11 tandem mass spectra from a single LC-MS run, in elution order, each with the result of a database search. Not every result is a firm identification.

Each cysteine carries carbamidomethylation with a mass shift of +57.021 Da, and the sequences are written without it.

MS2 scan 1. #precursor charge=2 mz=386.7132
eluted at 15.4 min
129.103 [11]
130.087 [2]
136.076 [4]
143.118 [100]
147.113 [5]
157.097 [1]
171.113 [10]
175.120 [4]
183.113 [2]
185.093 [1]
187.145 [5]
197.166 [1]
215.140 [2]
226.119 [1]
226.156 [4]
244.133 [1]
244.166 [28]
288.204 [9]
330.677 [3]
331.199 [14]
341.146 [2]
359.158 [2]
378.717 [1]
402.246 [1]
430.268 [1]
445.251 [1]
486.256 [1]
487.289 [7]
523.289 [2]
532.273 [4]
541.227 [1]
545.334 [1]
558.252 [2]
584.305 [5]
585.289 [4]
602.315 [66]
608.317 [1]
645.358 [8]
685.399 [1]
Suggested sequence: no peptide assigned
Neutral mass: 771.412 Da

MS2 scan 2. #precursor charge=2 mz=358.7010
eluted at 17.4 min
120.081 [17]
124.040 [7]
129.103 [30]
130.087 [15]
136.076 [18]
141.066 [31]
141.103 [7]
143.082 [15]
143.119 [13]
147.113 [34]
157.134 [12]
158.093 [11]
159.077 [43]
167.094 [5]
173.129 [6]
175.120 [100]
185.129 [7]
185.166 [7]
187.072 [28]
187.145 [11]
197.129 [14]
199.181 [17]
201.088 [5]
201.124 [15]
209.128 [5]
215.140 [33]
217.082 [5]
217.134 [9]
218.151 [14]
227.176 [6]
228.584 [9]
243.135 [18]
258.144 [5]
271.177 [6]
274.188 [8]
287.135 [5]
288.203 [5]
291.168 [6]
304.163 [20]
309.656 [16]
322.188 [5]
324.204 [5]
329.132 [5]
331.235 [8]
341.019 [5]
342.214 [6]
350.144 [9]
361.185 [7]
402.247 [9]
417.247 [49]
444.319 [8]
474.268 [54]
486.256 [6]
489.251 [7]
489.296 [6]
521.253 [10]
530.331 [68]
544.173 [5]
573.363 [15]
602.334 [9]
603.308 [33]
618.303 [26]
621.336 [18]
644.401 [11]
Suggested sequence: unknown
Neutral mass: 715.387 Da

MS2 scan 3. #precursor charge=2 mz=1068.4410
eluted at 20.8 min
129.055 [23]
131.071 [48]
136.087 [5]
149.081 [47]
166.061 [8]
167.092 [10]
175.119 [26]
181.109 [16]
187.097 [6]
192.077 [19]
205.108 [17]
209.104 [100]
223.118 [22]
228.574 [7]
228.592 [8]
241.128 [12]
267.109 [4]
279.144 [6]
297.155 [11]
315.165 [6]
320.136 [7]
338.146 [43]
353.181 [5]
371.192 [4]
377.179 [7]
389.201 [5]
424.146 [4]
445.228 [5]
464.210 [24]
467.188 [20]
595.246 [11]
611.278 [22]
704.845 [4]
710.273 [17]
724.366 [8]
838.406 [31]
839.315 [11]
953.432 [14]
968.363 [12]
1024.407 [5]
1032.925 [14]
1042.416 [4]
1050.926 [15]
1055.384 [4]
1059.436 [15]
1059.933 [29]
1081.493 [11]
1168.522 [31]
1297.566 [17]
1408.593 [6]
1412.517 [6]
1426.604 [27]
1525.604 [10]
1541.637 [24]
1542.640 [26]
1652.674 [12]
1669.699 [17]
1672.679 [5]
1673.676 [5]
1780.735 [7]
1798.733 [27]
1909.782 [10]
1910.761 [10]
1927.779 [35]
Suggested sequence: AHEEQDEESQDNLFSSDR - 0.99
Protein: Kinesin-like protein KIF14 (KIF14, Q15058); Protein's organism: Homo sapiens; Neutral mass: 2134.867 Da
Identified fragments:
mz,ion
175.119,y1
181.109,a2
209.104,b2
267.109,internal-HE
320.136,b3-18
338.146,b3
377.179,y3
464.210,y4
467.188,b4
595.246,b5
611.278,y5
710.273,b6
724.366,y6
838.406,y7
839.315,b7
953.432,y8
968.363,b8
1024.407,y17-17^2
1032.925,y17^2
1055.384,b9
1059.436,prec-18^2
1059.933,prec-17^2
1081.493,y9
1168.522,y10
1297.566,y11
1408.593,y12-18
1412.517,b12
1426.604,y12
1525.604,b13
1541.637,y13
1542.640,y13+i
1652.674,y14-17
1669.699,y14
1672.679,b14
1673.676,b14+i
1780.735,y15-18
1798.733,y15
1909.782,y16-18
1910.761,y16-17
1927.779,y16

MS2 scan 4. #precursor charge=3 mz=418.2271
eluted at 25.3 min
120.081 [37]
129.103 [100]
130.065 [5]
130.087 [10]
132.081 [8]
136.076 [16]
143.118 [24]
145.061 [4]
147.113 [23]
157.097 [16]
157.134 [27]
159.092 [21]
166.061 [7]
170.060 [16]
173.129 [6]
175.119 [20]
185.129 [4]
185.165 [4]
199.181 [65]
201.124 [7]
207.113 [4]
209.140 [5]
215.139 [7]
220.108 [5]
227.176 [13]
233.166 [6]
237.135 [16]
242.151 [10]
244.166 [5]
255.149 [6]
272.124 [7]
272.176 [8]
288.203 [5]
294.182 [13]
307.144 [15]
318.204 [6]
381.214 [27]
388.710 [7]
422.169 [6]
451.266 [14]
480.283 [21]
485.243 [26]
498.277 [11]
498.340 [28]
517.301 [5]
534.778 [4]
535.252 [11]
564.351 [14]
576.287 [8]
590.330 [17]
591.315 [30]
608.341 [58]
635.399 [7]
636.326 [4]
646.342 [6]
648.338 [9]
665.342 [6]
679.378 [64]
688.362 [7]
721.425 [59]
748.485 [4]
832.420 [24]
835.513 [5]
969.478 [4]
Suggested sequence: ALVHWELQEK - 0.99
Protein: Spindle and centriole-associated protein 1 (SPICE1, Q8N0Z3); Protein's organism: Homo sapiens; Neutral mass: 1251.659 Da
Identified fragments:
mz,ion
129.103,y1-18
130.087,y1-17
147.113,y1
157.134,a2
159.092,imm. W
185.129,b2
485.243,y7^2
517.301,y4
534.778,y8^2
591.315,y9^2
646.342,y5
832.420,y6
969.478,y7

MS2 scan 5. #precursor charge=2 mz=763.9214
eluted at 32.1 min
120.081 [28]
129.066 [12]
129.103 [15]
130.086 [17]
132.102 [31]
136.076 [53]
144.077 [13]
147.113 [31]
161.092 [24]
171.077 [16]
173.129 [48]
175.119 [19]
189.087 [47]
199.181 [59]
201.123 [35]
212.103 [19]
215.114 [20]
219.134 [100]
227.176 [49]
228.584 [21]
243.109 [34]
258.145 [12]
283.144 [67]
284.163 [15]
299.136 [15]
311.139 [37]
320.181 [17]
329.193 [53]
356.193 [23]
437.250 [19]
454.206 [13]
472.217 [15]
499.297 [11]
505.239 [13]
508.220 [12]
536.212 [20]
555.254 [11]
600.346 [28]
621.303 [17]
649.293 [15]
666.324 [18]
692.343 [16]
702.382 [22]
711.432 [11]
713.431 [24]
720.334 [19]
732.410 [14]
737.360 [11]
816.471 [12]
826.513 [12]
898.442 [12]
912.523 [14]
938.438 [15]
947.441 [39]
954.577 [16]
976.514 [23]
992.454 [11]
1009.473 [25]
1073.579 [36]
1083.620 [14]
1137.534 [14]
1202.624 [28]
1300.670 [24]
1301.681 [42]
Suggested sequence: LLGCEQLLTAVPGR - 0.99
Protein: Serine/threonine-protein kinase N3 (PKN3, Q6P5Z2); Protein's organism: Homo sapiens; Neutral mass: 1525.828 Da
Identified fragments:
mz,ion
175.119,y1
199.181,a2
215.114,y2-17
227.176,b2
329.193,y3
499.297,y5
555.254,b5-18
600.346,y6
713.431,y7
826.513,y8
954.577,y9
1083.620,y10
1300.670,y12

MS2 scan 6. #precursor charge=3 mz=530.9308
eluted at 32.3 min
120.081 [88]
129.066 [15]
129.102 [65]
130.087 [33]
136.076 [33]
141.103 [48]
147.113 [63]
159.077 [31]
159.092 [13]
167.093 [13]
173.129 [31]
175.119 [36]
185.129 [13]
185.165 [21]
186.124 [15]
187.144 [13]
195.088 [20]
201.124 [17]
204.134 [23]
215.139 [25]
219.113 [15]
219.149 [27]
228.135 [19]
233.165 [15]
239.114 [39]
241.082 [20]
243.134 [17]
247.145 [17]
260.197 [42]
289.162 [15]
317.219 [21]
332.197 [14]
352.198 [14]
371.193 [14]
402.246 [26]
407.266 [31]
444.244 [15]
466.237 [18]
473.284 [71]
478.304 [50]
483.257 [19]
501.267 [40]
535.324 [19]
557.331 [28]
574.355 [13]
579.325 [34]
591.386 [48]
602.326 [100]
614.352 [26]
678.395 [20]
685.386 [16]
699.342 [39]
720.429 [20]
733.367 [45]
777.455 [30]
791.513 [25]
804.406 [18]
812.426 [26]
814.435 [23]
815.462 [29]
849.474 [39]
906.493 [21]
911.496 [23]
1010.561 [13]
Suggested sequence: LEQSLSEAMEALNR - 0.99
Protein: Centrobin (CNTROB, Q8N137); Protein's organism: Homo sapiens; Neutral mass: 1589.771 Da
Identified fragments:
mz,ion
175.119,y1
215.139,a2
243.134,b2
289.162,y2
371.193,b3
402.246,y3
473.284,y4
602.326,y5
733.367,y6
804.406,y7

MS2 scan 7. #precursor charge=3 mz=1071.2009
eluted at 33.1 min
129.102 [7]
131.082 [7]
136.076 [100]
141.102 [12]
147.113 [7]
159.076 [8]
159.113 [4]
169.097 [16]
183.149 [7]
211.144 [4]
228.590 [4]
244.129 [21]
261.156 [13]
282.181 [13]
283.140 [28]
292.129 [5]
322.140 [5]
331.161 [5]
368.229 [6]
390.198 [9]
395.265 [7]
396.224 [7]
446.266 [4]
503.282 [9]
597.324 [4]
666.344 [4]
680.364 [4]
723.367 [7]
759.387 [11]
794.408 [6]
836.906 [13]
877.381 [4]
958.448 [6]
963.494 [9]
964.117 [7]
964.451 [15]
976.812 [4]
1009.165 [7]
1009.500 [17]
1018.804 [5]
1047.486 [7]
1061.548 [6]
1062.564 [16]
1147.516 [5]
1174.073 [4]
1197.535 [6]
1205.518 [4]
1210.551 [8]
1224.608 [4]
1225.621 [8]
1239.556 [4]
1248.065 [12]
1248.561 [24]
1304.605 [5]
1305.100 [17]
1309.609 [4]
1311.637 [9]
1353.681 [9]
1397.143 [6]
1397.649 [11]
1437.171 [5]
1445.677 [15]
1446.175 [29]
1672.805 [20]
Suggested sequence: SVPPPISTSPWVYQPTYSYSSKPTDGLEK - 0.90
Protein: Isoform 2 of Synaptopodin-2 (SYNPO2, Q9UMS6-2); Protein's organism: Homo sapiens; Neutral mass: 3210.581 Da
Identified fragments:
mz,ion
129.102,y1-18
136.076,imm. Y
147.113,y1
159.113,a2
169.097,b2-18
759.387,y7
836.906,y15^2
976.812,y26^3
1009.165,y27^3
1009.500,y27^3+i
1061.548,y10
1224.608,y11
1311.637,y12
1672.805,y15

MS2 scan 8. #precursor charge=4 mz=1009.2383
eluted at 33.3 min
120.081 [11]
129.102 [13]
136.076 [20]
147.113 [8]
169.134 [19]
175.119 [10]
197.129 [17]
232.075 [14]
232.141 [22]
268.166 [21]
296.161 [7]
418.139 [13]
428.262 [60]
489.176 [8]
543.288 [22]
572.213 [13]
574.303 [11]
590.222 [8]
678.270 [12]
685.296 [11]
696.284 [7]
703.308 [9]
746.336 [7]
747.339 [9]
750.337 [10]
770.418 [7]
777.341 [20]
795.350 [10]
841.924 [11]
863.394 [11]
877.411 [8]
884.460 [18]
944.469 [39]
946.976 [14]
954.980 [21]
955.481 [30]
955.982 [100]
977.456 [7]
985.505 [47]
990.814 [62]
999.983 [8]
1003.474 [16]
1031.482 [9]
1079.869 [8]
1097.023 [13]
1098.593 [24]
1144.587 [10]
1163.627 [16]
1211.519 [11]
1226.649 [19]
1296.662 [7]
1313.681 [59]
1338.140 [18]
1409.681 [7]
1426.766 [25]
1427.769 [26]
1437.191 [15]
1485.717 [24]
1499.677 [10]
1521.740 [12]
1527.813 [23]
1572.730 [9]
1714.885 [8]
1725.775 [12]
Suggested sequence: no confident match
Neutral mass: 4032.924 Da

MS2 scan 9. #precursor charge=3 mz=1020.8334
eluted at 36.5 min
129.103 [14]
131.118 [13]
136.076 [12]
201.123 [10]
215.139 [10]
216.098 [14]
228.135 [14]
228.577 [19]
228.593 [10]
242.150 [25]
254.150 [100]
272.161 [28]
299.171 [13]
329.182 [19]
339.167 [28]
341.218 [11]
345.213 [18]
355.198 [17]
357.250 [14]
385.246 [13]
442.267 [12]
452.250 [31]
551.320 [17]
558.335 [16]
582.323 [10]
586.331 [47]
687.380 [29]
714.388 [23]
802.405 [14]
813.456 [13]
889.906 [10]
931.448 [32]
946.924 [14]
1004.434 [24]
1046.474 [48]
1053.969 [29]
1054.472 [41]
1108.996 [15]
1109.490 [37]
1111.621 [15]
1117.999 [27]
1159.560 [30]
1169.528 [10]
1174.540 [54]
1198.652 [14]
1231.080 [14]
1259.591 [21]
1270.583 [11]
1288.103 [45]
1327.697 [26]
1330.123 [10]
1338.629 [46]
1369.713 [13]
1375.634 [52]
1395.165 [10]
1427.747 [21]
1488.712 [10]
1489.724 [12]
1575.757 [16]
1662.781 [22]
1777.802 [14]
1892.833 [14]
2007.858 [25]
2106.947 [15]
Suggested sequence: ASLLTGGLLQVDDDSSLSEIDEDEGRPTK - 0.99
Protein: Ankyrin repeat domain-containing protein 26 (ANKRD26, Q9UPS8); Protein's organism: Homo sapiens; Neutral mass: 3059.478 Da
Identified fragments:
mz,ion
129.103,y1-18
201.123,internal-SL
215.139,internal-LT
216.098,internal-TGG
228.135,internal-QV
242.150,internal-LQ
254.150,b3-18
272.161,b3
329.182,internal-LTGG
341.218,internal-LQV
345.213,y3
357.250,a4
385.246,b4
558.335,y5
582.323,b7-18
687.380,y6
802.405,y7
931.448,y8
946.924,y17^2
1004.434,y18^2
1046.474,y9
1053.969,y19^2
1054.472,y19^2+i
1108.996,y20-18^2
1109.490,y20-17^2
1117.999,y20^2
1159.560,y10
1174.540,y21^2
1231.080,y22^2
1259.591,y23^2
1270.583,y11-18
1288.103,y24^2
1330.123,y25-17^2
1338.629,y25^2
1375.634,y12
1395.165,y26^2
1488.712,y13
1489.724,y13+i
1575.757,y14
1662.781,y15
1777.802,y16
1892.833,y17
2007.858,y18
2106.947,y19

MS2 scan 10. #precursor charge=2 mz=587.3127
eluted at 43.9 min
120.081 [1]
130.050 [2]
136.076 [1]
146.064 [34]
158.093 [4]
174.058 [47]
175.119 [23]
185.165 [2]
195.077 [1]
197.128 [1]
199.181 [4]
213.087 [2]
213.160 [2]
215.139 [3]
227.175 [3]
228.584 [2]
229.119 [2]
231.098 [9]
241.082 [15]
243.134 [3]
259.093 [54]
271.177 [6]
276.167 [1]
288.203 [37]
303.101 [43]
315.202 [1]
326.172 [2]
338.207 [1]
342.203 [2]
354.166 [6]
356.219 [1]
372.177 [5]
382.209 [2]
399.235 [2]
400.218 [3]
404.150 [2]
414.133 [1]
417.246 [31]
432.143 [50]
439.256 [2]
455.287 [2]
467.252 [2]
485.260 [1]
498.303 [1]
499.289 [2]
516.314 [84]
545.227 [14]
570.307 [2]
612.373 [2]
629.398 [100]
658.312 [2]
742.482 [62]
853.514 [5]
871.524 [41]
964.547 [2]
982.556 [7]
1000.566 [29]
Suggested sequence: [+42.0106]-MEELIVELR - 0.99
Protein: Actin filament-associated protein 1 (AFAP1, Q8N556); Protein's organism: Homo sapiens; Neutral mass: 1172.611 Da
Identified fragments:
mz,ion
146.064,a1
158.093,y1-17
174.058,b1
175.119,y1
185.165,internal-IV-28
199.181,internal-LI-28
213.160,internal-IV
215.139,internal-EL-28
227.175,internal-LI
229.119,internal-VE
231.098,internal-EE-28
241.082,internal-EE-18
243.134,internal-EL
259.093,internal-EE
271.177,y2-17
288.203,y2
303.101,b2
315.202,y5^2
338.207,internal-ELI-18
342.203,internal-IVE
354.166,internal-EEL-18
356.219,internal-ELI
372.177,internal-EEL
399.235,y3-18
400.218,y3-17
404.150,a3
414.133,b3-18
417.246,y3
432.143,b3
455.287,internal-ELIV
485.260,internal-EELI
498.303,y4-18
499.289,y4-17
516.314,y4
545.227,b4
612.373,y5-17
629.398,y5
658.312,b5
742.482,y6
853.514,y7-18
871.524,y7
982.556,y8-18
1000.566,y8

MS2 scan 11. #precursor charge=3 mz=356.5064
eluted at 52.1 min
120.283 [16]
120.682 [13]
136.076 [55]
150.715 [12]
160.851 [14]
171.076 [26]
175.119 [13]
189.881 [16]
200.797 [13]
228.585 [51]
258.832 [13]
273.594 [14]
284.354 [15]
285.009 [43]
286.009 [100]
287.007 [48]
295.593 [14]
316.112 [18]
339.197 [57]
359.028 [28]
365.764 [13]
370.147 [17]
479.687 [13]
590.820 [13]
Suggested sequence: unassigned
Neutral mass: 1066.497 Da

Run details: Species sampled: Homo sapiens. Sample conditions: material: stress granule immunoprecipitate; genotype: FUS wild type; treatment: anti-GFP pull-down (GFP-G3BP1); stress: sodium arsenite 0.5 mM. Proteins were cut into peptides with trypsin. Setup: Orbitrap Exploris 480, HCD.